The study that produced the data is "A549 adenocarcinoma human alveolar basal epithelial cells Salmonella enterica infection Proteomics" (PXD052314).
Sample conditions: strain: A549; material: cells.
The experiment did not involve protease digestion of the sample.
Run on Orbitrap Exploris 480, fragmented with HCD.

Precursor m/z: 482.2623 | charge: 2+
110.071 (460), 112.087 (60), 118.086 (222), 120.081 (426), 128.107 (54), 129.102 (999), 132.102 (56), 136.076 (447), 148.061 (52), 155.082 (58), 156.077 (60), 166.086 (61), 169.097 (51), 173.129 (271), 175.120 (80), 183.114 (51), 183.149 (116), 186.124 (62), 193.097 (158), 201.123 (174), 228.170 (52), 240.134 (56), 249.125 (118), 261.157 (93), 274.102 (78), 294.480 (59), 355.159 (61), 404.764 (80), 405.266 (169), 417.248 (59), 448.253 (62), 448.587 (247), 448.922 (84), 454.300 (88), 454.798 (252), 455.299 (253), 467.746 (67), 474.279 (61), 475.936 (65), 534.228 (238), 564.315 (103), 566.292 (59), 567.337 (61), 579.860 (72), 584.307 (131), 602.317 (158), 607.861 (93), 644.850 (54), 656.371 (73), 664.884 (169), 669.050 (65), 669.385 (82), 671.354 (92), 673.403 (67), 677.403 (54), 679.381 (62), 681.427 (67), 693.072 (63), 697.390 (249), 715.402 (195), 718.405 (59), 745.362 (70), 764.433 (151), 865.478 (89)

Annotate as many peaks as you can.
{"y1": 118.086, "y2": 249.125, "b3": 274.102, "b6": 602.317, "b7": 715.402, "y6-NH3": 673.403, "b4-H2O": 355.159, "b6-H2O": 584.307, "b7-H2O": 697.390}

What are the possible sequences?
1. DGTVKTIMV	very high, 99%

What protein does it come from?
Talin-1 (TLN1, Q9Y490, Homo sapiens), residues 94 to 102.

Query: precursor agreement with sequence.
Theoretical m/z = 482.2626, thus error = -0.6 ppm.

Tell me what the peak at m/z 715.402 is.
Peak at m/z 715.402, assigned b7: the first 7 residues (DGTVKTI), charge 1+.

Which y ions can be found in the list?
y1 and y2.